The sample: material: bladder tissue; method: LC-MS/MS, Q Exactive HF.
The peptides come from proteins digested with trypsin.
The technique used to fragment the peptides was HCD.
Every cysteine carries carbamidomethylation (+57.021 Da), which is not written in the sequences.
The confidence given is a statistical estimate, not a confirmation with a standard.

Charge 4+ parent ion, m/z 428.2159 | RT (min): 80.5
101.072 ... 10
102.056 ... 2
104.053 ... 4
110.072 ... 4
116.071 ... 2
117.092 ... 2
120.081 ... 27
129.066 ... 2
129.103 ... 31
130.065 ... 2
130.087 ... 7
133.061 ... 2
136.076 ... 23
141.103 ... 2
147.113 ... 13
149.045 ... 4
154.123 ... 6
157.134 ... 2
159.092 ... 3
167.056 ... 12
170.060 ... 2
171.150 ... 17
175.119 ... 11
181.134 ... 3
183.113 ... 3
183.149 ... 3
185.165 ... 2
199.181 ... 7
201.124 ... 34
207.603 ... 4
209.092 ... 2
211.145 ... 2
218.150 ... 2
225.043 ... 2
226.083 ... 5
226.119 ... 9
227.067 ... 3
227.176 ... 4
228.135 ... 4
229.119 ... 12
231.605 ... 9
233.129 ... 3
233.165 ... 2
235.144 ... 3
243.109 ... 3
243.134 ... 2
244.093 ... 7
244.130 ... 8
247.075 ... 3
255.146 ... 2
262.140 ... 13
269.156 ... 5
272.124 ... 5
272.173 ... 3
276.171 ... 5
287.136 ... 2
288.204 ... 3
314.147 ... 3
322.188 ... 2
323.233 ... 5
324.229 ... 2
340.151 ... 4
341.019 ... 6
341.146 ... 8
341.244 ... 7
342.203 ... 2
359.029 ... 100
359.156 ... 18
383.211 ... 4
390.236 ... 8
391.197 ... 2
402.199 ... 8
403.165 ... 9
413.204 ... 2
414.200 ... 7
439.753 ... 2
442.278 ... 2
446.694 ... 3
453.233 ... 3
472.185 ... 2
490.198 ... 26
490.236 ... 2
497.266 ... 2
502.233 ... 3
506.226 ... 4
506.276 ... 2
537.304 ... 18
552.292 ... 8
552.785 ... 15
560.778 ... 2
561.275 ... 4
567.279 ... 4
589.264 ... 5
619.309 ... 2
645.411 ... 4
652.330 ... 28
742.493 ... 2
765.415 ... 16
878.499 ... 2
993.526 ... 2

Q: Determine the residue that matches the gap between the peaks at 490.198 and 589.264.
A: Observed 99.066, residue mass 99.068, matched to valine (V).

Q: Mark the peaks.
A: 147.113 y1; 262.140 y2; 390.236 y3; 537.304 y4; 269.156 y4(2+); 652.330 y5; 765.415 y6; 383.211 y6(2+); 878.499 y7; 439.753 y7(2+); 993.526 y8; 497.266 y8(2+); 244.130 b2; 359.156 b3; 490.198 b4; 589.264 b5; 129.103 y1-H2O; 130.087 y1-NH3; 552.292 y9-H2O(2+); 552.785 y9-NH3(2+); 226.119 b2-H2O; 341.146 b3-H2O; 472.185 b4-H2O; 342.203 internal DLL; 391.197 internal DFK; 506.226 internal DFKD; 101.072 imm. Q; 104.053 imm. M; 120.081 imm. F

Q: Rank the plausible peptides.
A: DKDMVQDLLDFKDK (0.99)